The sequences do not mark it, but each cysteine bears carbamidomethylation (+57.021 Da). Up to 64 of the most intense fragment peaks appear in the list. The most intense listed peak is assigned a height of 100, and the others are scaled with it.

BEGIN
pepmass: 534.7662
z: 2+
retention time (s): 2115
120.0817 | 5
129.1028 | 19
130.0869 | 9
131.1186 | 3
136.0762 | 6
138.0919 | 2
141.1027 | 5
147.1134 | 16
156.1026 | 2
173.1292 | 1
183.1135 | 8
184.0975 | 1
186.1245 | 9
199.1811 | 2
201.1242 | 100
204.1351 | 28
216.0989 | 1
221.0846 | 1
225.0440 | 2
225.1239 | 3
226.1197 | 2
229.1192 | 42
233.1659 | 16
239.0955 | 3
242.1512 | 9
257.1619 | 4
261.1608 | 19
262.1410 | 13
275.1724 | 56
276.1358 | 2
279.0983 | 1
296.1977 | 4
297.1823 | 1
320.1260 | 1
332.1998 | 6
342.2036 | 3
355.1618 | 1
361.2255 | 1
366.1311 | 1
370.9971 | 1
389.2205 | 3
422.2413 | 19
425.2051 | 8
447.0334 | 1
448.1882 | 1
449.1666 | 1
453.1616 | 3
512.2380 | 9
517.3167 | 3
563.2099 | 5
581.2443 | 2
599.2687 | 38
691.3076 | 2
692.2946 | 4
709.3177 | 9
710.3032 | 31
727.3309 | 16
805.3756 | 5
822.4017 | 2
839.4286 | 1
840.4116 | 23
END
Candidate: DLLQSSYN[Deamidated]K
Estimated confidence: confident, 99%
Next best: none found
Error: +4.1 ppm
Intensity explained: 60%
Protein match: Small ribosomal subunit protein mS29 (DAP3, P51398)
Location: 167-175
Order not fixed by the main ion series: D1-L2
Assignments:
- 147.1134: y1
- 262.1410: y2
- 425.2051: y3
- 512.2380: y4
- 599.2687: y5
- 727.3309: y6
- 840.4116: y7
- 229.1192: b2
- 342.2036: b3
- 129.1028: y1-18
- 130.0869: y1-17
- 709.3177: y6-18
- 710.3032: y6-17
- 355.1618: y6-18(2+)
- 822.4017: y7-18
- 201.1242: a2
- 216.0989: int. QS
- 242.1512: int. LQ
- 279.0983: int. YN[Deamidated]
- 366.1311: int. SYN[Deamidated]
- 453.1616: int. SSYN[Deamidated]
- 136.0762: imm. Y

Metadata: Material from Homo sapiens was analysed. Peptides were produced with trypsin as the protease. Fragmentation technique: HCD.